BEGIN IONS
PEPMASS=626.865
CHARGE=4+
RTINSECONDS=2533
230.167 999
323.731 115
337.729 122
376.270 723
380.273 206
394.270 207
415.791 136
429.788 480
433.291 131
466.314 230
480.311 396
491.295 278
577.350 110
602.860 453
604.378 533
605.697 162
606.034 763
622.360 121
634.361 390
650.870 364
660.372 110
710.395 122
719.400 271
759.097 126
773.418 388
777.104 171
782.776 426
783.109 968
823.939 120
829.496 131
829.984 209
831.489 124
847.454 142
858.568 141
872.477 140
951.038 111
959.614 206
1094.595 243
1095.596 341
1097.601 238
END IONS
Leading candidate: (tmt)-SK(tmt)LATPEDK(tmt)QDIDK(tmt), probability 0.99
Molecular formula: C99[13C]16H194N22[15N]4O34
Calculated mass: 2503.4669 Da
Intensity explained: 58%
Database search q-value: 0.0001
Species: Mus musculus
Identified fragments:
| m/z | ion |
|---|---|
| 230.167 | cleaved tag |
| 376.270 | y1 |
| 604.378 | y3 |
| 429.788 | b4^2+ |
| 602.860 | y6^2+ |
| 480.311 | b5^2+ |
| 634.361 | b11^3+ |
| 773.418 | y9^2+ |
| 650.870 | b8^2+ |
| 491.295 | y2 |
| 719.400 | y4 |
| 394.270 | b3^2+ |
| 959.614 | b5 |
| 847.454 | y5 |
| 858.568 | b4 |
| 829.496 | b9^2+ |
| 710.395 | b13^3+ |
| 337.729 | b2^2+ |
| 622.360 | precursor-H2O^4+ |
| 823.939 | y10^2+ |
| 951.038 | b11^2+ |
| 660.372 | y7^2+ |

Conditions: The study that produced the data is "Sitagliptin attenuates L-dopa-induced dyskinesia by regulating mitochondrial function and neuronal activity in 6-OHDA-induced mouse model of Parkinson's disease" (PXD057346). The specimen is from Mus musculus. Sample conditions: run type: fraction series; material: striatum; mixed conditions: vehicle + L-dopa and sitagliptin + L-dopa; fraction: fraction 01. The protein sample was treated with trypsin for digestion. Mass spectrometer: Orbitrap Exploris 240. Fragmentation method: HCD.